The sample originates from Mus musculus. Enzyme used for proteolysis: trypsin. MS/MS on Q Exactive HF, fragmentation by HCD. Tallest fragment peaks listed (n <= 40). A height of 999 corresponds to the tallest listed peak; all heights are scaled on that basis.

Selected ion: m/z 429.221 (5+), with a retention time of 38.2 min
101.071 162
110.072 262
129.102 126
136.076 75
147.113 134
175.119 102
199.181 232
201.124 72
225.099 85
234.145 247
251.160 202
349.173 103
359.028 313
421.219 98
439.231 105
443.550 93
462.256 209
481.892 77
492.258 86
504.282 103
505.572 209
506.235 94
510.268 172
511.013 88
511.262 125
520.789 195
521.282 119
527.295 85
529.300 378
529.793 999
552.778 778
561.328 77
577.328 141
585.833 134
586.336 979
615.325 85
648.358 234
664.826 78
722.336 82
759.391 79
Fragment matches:
* 175.119 = y1 +R
* 552.778 = y9^2+
* 664.826 = y11^2+ +SH
* 443.550 = y11^3+
* 722.336 = y12^2+ +D
* 481.892 = y12^3+
* 505.572 = y13^3+ +A
* 511.262 = b10-17^2+
* 110.072 = H immonium
Best candidate: TSRALVADSHPESERISMR
Posterior probability: 90%
Next best: nothing close
Modified residues: none
Molecular formula: C87H148N30O31S
Explained intensity: 23%
From protein: Spectrin beta chain, non-erythrocytic 1 (Sptbn1, Q62261)
Protein positions: 1654-1672
Protein's organism: Mus musculus